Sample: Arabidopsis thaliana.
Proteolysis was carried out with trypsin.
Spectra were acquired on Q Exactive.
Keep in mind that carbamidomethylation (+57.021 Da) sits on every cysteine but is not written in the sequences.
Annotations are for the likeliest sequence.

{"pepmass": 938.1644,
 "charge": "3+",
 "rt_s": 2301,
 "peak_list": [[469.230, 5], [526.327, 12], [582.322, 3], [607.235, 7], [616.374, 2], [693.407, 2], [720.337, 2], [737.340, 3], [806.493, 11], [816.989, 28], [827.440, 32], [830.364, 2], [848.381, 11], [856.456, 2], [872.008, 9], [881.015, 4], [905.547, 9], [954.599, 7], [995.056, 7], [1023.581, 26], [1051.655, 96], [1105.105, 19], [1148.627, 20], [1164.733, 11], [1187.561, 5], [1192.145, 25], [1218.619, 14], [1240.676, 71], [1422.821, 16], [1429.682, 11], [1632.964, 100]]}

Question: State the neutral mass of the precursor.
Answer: M = (m/z − 1.00728) × 3 = 2811.471 Da.

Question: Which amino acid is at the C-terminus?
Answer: Lysine [K].

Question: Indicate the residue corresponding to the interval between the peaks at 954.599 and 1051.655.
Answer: The match is proline (P): gap 97.056, residue mass 97.053.

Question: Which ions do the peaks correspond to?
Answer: 616.374 y5, 954.599 y8, 1051.655 y9, 526.327 y9 2+, 1164.733 y10, 1422.821 y12, 1632.964 y14, 816.989 y14 2+, 881.015 y15 2+, 995.056 y17 2+, 1023.581 y18 2+, 1105.105 y19 2+, 1148.627 y20 2+, 1192.145 y21 2+, 1240.676 y22 2+, 856.456 y23 3+, 872.008 y15-H2O 2+, 1218.619 b23-H2O 2+, 469.230 int(PIEE), 607.235 int(PSSYGD)

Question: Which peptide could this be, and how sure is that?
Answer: ASSSPSSYGDLQPIEELPPKLQEIVK
Match probability: 0.99